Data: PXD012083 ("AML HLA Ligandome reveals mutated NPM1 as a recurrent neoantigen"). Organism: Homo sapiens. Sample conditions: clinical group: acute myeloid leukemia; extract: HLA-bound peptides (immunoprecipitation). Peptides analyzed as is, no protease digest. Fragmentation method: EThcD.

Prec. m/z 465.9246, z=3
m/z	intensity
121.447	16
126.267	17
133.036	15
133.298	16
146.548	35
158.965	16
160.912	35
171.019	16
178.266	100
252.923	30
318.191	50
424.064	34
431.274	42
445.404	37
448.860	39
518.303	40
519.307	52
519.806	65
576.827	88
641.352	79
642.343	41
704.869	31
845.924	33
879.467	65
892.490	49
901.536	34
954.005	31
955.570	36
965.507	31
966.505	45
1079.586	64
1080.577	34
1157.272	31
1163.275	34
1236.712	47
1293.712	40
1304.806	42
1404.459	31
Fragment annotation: 879.47 z7 | 966.51 z8 +S | 1079.59 z9 +I | 318.19 c3 +SGR | 431.27 c4 +I | 518.30 c5 +S | 901.54 c8 +RAR | 519.81 c9(2+) +H | 576.83 c10(2+) +N | 641.35 c11(2+) +E | 965.51 y8-NH3 | 1293.71 z11+H
Suggested sequence: SGRISRARHNEL, almost certain, 99%
Modifications: none
Calculated monoisotopic mass: 1394.7491 Da
Precursor mass error: +2.1 ppm
Intensity explained: 42%
Bond coverage: 7 of 11
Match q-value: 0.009
Precursor neutral mass: 1394.752 Da
Order not shown by the fragments: S1-R3, R6-R8